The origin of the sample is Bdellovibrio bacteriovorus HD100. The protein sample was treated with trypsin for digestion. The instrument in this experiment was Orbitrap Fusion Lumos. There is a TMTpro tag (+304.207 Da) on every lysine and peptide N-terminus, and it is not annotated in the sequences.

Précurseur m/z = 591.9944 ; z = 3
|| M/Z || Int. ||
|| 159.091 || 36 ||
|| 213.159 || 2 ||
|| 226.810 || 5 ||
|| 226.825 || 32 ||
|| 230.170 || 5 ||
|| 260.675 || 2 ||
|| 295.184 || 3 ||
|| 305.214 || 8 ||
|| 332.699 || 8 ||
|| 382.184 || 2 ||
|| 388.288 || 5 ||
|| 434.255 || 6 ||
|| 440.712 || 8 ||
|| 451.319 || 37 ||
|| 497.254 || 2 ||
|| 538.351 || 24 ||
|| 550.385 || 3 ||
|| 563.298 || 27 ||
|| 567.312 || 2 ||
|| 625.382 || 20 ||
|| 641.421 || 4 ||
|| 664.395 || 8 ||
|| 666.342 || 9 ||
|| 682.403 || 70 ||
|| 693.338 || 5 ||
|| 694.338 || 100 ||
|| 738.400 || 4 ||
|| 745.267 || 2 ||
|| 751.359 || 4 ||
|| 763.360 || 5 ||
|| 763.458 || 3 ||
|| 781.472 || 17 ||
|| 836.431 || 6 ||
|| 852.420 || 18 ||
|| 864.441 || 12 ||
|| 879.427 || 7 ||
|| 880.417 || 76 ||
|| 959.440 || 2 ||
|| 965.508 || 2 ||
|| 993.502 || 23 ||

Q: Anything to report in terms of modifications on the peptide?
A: No modification to report.

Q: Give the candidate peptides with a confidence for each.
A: EEMWLVGSSK (99%)

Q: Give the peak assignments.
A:
mz,ion
159.09,Imm-W
213.16,LV internal
260.68,y2-H2O++
305.21,cleaved tag
332.70,y4-H2O++
434.26,b1+
451.32,y1+
538.35,y2+
563.30,b2+
625.38,y3+
664.40,y4-H2O+
666.34,a3+
682.40,y4+
694.34,b3+
763.46,y5-H2O+
781.47,y5+
852.42,a4+
880.42,b4+
965.51,a5+
993.50,b5+

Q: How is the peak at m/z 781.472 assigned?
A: m/z 781.472 is due to y5+, that is, the last 5 residues (VGSSK), charge 1+.

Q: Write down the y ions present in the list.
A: y1, y2, y3, y4 and y5.